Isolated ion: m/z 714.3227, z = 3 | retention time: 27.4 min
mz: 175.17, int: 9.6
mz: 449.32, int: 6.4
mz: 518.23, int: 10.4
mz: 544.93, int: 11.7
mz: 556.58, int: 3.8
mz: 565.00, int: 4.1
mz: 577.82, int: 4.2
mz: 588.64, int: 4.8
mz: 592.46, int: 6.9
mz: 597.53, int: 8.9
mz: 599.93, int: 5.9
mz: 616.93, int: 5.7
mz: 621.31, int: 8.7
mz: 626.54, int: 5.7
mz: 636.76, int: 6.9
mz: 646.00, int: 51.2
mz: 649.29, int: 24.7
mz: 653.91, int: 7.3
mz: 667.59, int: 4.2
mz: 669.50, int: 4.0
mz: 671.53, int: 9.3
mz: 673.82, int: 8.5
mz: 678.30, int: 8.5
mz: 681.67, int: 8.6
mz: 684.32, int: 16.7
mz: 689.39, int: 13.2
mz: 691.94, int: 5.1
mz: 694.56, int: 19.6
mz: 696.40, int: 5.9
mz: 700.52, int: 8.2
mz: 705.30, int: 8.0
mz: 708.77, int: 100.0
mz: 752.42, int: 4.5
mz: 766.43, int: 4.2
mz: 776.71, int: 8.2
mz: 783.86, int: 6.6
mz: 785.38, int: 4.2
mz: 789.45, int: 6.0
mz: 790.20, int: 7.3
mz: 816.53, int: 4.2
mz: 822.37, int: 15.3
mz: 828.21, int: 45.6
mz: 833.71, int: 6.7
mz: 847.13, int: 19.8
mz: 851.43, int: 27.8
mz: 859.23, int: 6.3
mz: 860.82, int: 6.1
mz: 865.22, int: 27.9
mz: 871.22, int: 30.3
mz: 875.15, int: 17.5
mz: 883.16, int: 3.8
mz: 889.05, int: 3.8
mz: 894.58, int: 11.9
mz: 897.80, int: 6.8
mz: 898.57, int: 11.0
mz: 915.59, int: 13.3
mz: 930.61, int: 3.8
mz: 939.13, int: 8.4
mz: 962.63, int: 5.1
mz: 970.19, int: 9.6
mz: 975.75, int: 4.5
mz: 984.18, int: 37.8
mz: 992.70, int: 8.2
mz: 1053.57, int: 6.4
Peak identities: 646.00 is b11^2, 984.18 is b17^2, 851.43 is y7, 847.13 is b15^2, 915.59 is b16^2, 544.93 is b9^2, 518.23 is y9-18^2, 175.17 is y1, 1053.57 is y9, 449.32 is y3, 752.42 is y6
Peptide call: SC(+57.02)QPSRRSESDVSSEHHR
Estimated probability: 99%
Lower-ranked matches: -
Chemical formula: C82H133N33O33S
Calculated mass: 2139.9464 Da
Error: -0.1 ppm
Explained intensity: 25%
Backbone bonds with an ion: 6 of 17
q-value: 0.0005
Protein: Serine/threonine-protein kinase BRSK1 (BRSK1, A0A6J0TJ53)
Position in protein: 672-689
Organism: Pogona vitticeps
Neutral mass: 2139.946 Da
Order not shown by the fragments: S1-E9, S10-D11, S13-E15

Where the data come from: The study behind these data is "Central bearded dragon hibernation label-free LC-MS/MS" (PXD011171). Derived from Pogona vitticeps. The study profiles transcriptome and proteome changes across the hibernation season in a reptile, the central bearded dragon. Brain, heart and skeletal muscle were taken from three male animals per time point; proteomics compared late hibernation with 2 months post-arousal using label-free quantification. The digest was prepared with trypsin. The peptides were measured on Orbitrap Fusion Lumos. Low-resolution MS/MS; allow 0.5 m/z on fragment masses.